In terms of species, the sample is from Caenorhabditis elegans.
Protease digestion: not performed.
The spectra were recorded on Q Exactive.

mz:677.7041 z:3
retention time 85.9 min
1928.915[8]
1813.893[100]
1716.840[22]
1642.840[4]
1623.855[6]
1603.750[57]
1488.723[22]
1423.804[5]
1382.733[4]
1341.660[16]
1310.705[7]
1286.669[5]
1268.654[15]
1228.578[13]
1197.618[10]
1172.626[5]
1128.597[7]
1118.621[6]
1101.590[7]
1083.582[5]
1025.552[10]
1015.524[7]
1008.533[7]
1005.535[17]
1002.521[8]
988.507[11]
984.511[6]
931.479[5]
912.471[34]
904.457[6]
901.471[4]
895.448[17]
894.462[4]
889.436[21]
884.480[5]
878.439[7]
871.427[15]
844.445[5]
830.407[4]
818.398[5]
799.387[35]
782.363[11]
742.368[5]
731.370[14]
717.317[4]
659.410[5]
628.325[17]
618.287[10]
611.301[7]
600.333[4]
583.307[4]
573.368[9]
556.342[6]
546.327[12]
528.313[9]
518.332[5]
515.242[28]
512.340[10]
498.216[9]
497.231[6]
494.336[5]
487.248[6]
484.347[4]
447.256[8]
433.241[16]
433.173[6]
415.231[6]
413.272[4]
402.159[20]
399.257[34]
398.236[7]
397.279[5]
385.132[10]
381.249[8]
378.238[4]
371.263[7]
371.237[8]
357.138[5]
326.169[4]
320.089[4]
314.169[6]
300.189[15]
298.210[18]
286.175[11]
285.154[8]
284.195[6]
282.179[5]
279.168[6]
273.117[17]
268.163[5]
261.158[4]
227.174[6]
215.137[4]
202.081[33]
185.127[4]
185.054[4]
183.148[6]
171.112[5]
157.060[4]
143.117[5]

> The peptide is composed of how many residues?
20 residues long.

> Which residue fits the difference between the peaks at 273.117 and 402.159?
The step is 129.042; glutamate (E) has residue mass 129.043 and matches it.

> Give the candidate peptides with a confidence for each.
SNAELINGLIGM[+15.9949]DLGKLSAV
Estimated confidence: 90%

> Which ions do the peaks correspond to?
ion	m/z
b2	202.08
b3	273.12
b4	402.16
b5	515.24
b6	628.33
b7	742.37
b8	799.39
b9	912.47
b10	1025.55
b16	1642.84
y2-H2O	171.11
y6-H2O	556.34
y6-NH3²⁺	279.17
y9-H2O	931.48
y10-H2O	988.51
y11-H2O	1101.59
b2-NH3	185.05
b4-NH3	385.13
b5-H2O	497.23
b5-NH3	498.22
b6-NH3	611.30
b8-NH3	782.36
b9-H2O	894.46
b9-NH3	895.45
b10-NH3	1008.53
a5	487.25
a6	600.33
a9	884.48
internal GLI	284.20
internal ING	285.15
internal AEL	314.17
internal GM[+15.9949]D	320.09
internal LING	398.24
internal IGM[+15.9949]D	433.17

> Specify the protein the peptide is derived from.
Pigment dispersing factor homolog pdf-1 (pdf-1, G8JYC6), residues 43 to 62.

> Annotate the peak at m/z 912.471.
Peak m/z 912.471 -> b9: the first 9 residues (SNAELINGL), charge 1+.